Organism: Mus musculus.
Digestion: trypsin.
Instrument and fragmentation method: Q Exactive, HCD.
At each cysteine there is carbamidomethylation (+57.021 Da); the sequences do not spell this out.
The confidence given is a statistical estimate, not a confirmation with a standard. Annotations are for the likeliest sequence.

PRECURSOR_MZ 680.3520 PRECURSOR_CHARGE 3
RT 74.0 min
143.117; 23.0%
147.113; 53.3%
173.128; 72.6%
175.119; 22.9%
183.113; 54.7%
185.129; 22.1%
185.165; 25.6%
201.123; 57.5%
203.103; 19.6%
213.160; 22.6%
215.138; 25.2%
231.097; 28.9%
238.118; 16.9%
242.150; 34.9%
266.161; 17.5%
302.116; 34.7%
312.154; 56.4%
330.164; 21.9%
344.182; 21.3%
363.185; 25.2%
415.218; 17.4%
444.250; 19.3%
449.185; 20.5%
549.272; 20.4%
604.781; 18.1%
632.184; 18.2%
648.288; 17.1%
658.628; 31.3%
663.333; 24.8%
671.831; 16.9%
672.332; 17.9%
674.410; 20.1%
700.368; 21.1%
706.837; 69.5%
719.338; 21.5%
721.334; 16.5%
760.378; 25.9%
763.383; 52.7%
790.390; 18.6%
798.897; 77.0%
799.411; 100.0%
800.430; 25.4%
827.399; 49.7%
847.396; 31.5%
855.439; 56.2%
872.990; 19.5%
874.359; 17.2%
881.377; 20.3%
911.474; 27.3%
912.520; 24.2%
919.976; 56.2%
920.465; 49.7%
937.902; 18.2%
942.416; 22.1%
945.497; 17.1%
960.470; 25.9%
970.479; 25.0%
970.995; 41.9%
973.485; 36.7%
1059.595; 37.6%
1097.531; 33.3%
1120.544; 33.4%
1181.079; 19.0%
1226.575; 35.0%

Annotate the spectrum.
147.11 y1, 173.13 a2, 183.11 b2-H2O, 185.13 LA internal, 201.12 b2, 203.10 TE-CO internal, 231.10 TE internal, 242.15 LQ internal, 312.15 b3-H2O, 330.16 b3, 344.18 TEL internal, 363.19 y3, 415.22 TELA internal, 549.27 y9^2+, 604.78 y10-H2O^2+, 663.33 y11^2+, 706.84 y12^2+, 719.34 y6, 763.38 y13^2+, 790.39 y14-NH3^2+, 798.90 y14^2+, 847.40 y7, 855.44 y15^2+, 919.98 y16^2+, 960.47 y8, 970.48 y17^2+, 1097.53 y9, 1226.58 y10

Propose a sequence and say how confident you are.
VTELALSVEHLQNQNSEK, 99%

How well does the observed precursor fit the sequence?
Computed m/z 680.3516, giving +0.5 ppm error.